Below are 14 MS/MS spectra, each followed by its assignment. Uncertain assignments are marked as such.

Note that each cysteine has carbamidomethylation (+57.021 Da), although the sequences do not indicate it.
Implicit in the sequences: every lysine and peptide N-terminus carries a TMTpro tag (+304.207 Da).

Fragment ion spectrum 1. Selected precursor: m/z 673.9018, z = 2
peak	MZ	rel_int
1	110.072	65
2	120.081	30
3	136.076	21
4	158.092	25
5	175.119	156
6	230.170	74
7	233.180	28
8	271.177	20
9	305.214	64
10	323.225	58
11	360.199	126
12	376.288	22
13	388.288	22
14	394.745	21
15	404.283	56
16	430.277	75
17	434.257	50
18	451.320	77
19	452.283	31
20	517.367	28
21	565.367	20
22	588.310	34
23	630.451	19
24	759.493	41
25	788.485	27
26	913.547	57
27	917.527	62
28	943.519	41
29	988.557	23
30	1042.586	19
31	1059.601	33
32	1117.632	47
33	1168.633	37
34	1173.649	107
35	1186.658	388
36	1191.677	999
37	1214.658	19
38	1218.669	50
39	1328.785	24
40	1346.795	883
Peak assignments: {"y1": 175.119, "y3": 360.199, "y5": 588.310, "y8": 943.519, "b1": 404.283, "b2": 517.367, "b3": 630.451, "b4": 759.493, "y1-NH3": 158.092, "a1": 376.288, "prec": 1346.795, "intact tag": 305.214}
Likeliest peptide: VILEIDNAR
Reliability: probable, 90%
Competing matches: none
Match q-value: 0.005

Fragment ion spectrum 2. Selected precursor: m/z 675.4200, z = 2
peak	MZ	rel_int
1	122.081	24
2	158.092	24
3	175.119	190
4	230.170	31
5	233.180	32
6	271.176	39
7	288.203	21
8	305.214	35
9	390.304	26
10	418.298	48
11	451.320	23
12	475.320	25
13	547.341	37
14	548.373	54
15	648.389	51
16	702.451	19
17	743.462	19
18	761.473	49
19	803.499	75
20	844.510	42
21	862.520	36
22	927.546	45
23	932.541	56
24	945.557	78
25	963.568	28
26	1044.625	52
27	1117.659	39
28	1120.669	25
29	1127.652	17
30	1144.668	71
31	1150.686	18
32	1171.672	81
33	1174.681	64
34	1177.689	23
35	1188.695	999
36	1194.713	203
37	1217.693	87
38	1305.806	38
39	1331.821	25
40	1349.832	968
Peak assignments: {"y1": 175.119, "y2": 288.203, "y6": 702.451, "y7": 803.499, "y8": 932.541, "b1": 418.298, "b2": 547.341, "b3": 648.389, "b4": 761.473, "b5": 862.520, "b6": 963.568, "y1-NH3": 158.092, "y2-NH3": 271.176, "b4-H2O": 743.462, "b5-H2O": 844.510, "b6-H2O": 945.557, "b7-H2O": 1044.625, "a1": 390.304, "prec": 1349.832, "intact tag": 305.214}
Likeliest peptide: LETLTTVLR
Reliability: secure, 99%
Competing matches: none
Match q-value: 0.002
Species: Python bivittatus

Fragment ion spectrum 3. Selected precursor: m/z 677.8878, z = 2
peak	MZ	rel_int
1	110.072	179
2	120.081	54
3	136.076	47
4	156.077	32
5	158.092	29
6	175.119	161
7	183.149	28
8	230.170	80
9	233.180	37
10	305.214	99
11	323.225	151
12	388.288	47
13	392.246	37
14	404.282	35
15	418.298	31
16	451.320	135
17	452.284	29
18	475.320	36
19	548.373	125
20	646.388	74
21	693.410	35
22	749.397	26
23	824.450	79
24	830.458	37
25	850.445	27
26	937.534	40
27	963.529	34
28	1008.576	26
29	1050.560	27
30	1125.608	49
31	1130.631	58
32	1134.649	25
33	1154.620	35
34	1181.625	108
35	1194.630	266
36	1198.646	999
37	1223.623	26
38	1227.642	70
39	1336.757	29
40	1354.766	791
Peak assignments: {"y1": 175.119, "y7": 749.397, "y8": 850.445, "y9": 963.529, "b1": 392.246, "b4": 693.410, "b5": 824.450, "b6": 937.534, "b7": 1008.576, "y1-NH3": 158.092, "prec": 1354.766, "intact tag": 305.214}
Likeliest peptide: SLTSMLATAR
Reliability: probable, 90%
Competing matches: none
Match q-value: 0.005
Species: Python bivittatus

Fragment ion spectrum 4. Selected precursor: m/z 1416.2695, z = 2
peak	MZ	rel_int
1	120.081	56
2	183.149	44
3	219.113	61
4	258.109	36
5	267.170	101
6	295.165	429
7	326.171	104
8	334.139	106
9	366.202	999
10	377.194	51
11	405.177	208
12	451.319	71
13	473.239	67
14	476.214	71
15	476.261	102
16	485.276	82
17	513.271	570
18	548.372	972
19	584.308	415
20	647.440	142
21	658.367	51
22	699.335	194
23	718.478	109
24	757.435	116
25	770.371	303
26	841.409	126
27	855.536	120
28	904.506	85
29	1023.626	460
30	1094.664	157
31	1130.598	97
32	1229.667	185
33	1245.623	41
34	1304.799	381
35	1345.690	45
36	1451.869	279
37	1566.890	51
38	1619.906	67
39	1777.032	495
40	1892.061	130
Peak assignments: nothing assigned
Likeliest peptide: no confident match

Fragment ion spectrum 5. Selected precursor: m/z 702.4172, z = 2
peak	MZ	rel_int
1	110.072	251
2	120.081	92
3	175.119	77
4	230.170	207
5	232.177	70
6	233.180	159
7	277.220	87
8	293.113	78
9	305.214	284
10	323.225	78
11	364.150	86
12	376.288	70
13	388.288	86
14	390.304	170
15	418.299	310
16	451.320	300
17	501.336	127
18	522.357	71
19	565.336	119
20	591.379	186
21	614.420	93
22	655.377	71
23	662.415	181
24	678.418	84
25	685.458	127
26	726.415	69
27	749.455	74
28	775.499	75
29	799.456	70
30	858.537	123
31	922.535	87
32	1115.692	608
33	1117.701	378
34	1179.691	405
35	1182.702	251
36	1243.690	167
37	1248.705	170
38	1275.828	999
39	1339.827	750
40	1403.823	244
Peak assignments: {"y1": 451.320, "y3": 655.377, "y4": 726.415, "b1": 418.299, "b2": 565.336, "b3": 678.418, "b4": 749.455, "y3-CH4SO": 591.379, "y4-CH4SO": 662.415, "y5-CH4SO": 775.499, "y6-CH4SO": 922.535, "b2-CH4SO": 501.336, "b3-CH4SO": 614.420, "b4-CH4SO": 685.458, "a1": 390.304, "prec": 1403.823, "intact tag": 305.214}
Likeliest peptide: LM[Oxidation]IAGM[Oxidation]K
Reliability: probable, 90%
Competing matches: none
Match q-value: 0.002
Species: Python bivittatus

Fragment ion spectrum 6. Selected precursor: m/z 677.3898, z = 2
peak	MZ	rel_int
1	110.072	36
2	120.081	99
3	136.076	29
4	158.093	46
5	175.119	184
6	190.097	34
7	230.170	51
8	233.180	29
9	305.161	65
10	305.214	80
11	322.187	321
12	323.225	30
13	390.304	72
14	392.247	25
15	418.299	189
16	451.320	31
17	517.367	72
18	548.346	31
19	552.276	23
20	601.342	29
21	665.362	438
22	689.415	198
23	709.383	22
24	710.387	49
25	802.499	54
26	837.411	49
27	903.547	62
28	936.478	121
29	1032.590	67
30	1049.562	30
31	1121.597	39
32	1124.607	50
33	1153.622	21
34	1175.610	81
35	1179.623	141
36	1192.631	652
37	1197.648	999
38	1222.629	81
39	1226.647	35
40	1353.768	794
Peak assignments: {"y1": 175.119, "y2": 322.187, "y4": 552.276, "y5": 665.362, "y7": 837.411, "y8": 936.478, "b1": 418.299, "b2": 517.367, "b4": 689.415, "b5": 802.499, "b6": 903.547, "b7": 1032.590, "y1-NH3": 158.093, "y2-NH3": 305.161, "a1": 390.304, "prec": 1353.768, "F immonium": 120.081, "intact tag": 305.214}
Likeliest peptide: IVGDLTEFR
Reliability: secure, 98%
Competing matches: none
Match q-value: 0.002
Species: Python bivittatus

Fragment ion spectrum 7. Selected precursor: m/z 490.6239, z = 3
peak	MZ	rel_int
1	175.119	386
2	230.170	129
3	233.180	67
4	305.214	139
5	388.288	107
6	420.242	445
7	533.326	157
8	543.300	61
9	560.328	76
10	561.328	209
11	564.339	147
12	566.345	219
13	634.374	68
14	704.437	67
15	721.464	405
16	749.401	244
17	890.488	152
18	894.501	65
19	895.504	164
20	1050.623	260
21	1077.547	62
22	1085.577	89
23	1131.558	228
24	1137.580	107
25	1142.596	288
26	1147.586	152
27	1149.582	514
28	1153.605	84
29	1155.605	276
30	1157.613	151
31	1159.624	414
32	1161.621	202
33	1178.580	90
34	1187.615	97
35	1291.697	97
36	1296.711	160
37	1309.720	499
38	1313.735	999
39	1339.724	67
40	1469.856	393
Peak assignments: {"y1": 175.119, "y3": 721.464, "y6": 1050.623, "b1": 420.242, "b2": 533.326, "b3": 634.374, "b4": 749.401, "y3-NH3": 704.437, "prec": 1469.856, "intact tag": 305.214}
Likeliest peptide: DITDNKR
Reliability: probable, 85%
Competing matches: none
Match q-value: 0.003
Species: Python bivittatus

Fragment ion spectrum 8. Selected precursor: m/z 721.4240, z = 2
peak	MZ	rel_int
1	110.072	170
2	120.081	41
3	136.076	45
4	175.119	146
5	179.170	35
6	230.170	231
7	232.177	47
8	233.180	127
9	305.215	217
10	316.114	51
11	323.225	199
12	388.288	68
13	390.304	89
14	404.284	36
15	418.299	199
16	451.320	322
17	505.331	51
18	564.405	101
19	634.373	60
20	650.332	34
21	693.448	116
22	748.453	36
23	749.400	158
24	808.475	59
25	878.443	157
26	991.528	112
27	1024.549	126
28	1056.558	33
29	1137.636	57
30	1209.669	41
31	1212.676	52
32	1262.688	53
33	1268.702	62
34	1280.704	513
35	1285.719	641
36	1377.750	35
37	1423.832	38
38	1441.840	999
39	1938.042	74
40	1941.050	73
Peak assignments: {"y1": 451.320, "y2": 564.405, "y3": 693.448, "y4": 808.475, "y6": 1024.549, "b1": 418.299, "b2": 505.331, "b3": 634.373, "b4": 749.400, "b5": 878.443, "b6": 991.528, "a1": 390.304, "prec": 1441.840, "intact tag": 305.215}
Likeliest peptide: LSEDELK
Reliability: probable, 95%
Competing matches: none
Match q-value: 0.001
Species: Python bivittatus

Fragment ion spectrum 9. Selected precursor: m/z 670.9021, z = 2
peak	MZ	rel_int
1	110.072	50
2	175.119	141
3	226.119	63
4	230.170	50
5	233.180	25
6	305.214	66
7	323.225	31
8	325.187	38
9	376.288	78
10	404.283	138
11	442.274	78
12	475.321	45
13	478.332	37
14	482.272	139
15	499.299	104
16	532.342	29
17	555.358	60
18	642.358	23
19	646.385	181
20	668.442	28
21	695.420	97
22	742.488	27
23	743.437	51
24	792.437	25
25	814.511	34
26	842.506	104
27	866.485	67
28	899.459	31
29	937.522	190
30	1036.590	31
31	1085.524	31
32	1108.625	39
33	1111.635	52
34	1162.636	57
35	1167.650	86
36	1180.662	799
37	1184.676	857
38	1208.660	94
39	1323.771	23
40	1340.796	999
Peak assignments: {"y1": 175.119, "y4": 499.299, "y6": 695.420, "y8": 866.485, "y9": 937.522, "b1": 404.283, "b2": 475.321, "b3": 532.342, "b4": 646.385, "b5": 743.437, "b6": 842.506, "y4-NH3": 482.272, "y7-NH3": 792.437, "a1": 376.288, "a6": 814.511, "prec": 1340.796, "internal VPQ": 325.187, "intact tag": 305.214}
Likeliest peptide: VAGNPVPQVR
Reliability: secure, 98%
Competing matches: none
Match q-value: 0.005
Species: Python bivittatus

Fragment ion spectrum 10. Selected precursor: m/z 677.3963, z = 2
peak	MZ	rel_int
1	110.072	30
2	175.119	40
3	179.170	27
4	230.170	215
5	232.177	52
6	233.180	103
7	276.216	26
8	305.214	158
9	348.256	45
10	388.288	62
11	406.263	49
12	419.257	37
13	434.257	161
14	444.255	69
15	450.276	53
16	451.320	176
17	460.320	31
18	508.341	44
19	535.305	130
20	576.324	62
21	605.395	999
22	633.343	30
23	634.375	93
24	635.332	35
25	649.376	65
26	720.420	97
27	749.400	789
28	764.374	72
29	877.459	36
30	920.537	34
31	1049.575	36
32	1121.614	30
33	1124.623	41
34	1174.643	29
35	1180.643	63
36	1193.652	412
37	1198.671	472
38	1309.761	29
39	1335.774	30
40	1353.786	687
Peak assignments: {"y1": 451.320, "y2": 508.341, "y3": 605.395, "y4": 720.420, "y6": 920.537, "b1": 434.257, "b2": 535.305, "b3": 634.375, "b4": 749.400, "a1": 406.263, "prec": 1353.786, "intact tag": 305.214}
Likeliest peptide: ETVDPGK
Reliability: probable, 95%
Competing matches: none
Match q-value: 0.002
Species: Python bivittatus

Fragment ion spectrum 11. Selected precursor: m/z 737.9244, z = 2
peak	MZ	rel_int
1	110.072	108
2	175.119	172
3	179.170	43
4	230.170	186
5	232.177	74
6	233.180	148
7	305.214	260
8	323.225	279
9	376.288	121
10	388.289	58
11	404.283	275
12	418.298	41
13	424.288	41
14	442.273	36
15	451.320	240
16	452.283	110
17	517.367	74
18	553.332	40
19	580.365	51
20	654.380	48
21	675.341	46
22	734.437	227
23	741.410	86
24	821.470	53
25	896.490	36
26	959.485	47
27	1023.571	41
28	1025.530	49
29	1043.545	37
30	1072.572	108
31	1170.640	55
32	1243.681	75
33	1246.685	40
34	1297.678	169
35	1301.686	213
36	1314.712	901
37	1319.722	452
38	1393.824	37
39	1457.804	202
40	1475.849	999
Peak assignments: {"y1": 451.320, "y2": 580.365, "y4": 734.437, "y5": 821.470, "y7": 1023.571, "b1": 452.283, "b2": 553.332, "b3": 654.380, "b4": 741.410, "a1": 424.288, "intact tag": 305.214}
Likeliest peptide: FTTSPGEK
Reliability: probable, 90%
Competing matches: none
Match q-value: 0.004
Species: Python bivittatus

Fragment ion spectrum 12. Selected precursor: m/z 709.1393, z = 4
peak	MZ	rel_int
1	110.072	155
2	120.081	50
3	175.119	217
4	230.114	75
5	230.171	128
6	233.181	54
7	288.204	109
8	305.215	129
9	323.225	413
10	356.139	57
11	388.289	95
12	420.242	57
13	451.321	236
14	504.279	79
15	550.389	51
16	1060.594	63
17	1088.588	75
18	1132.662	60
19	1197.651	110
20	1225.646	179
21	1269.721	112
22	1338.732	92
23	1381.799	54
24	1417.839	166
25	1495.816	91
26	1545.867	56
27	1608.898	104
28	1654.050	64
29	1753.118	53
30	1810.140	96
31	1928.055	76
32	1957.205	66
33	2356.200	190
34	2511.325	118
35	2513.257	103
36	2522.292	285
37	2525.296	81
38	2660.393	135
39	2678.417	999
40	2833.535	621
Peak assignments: nothing assigned
Likeliest peptide: no peptide assigned

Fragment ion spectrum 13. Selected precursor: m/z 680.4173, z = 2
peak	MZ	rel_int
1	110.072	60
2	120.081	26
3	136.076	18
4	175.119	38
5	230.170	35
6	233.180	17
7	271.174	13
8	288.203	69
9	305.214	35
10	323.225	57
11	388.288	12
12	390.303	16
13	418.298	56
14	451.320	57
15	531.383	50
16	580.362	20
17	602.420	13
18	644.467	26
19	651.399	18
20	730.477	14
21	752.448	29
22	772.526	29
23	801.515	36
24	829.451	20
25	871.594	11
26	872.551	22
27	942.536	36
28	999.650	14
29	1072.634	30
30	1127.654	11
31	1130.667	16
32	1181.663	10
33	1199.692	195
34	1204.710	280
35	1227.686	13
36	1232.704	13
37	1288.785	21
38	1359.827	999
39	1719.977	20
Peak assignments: {"y1": 175.119, "y2": 288.203, "y8": 829.451, "y9": 942.536, "b1": 418.298, "b2": 531.383, "b3": 602.420, "b4": 730.477, "b5": 801.515, "b6": 872.551, "b8": 1072.634, "y2-NH3": 271.174, "a1": 390.303, "prec": 1359.827, "intact tag": 305.214}
Likeliest peptide: LLAQAAAELR
Reliability: secure, 98%
Competing matches: none
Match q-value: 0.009
Species: Python bivittatus

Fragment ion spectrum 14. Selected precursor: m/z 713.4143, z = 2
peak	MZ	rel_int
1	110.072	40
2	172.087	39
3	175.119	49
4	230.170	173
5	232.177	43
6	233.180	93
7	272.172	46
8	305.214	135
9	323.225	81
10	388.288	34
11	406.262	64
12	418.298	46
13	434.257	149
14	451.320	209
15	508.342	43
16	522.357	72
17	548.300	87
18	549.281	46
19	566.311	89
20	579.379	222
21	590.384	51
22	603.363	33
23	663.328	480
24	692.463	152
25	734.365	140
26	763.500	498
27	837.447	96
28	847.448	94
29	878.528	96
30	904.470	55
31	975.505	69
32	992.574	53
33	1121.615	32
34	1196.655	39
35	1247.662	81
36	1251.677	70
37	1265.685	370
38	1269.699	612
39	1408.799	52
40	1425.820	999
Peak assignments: {"y1": 451.320, "y2": 579.379, "y3": 692.463, "y4": 763.500, "y5": 878.528, "b2": 548.300, "b3": 663.328, "b4": 734.365, "b5": 847.448, "b6": 975.505, "prec": 1425.820, "intact tag": 305.214}
Likeliest peptide: DQDALQK
Reliability: probable, 90%
Competing matches: none
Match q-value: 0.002
Species: Python bivittatus

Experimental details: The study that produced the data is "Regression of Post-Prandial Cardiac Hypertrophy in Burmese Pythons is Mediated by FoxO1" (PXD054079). This one is from Python bivittatus. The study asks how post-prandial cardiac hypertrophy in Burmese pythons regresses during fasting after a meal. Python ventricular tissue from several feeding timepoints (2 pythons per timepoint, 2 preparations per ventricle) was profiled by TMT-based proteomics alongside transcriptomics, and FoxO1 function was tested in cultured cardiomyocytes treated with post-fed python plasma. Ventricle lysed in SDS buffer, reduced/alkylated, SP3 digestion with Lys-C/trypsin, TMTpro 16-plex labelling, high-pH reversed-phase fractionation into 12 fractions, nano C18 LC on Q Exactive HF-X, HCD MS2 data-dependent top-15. Protease for the digest: trypsin. For these measurements the instrument was Q Exactive HF-X. Where isotope peaks gave a fragment's charge, it was converted to its singly charged m/z.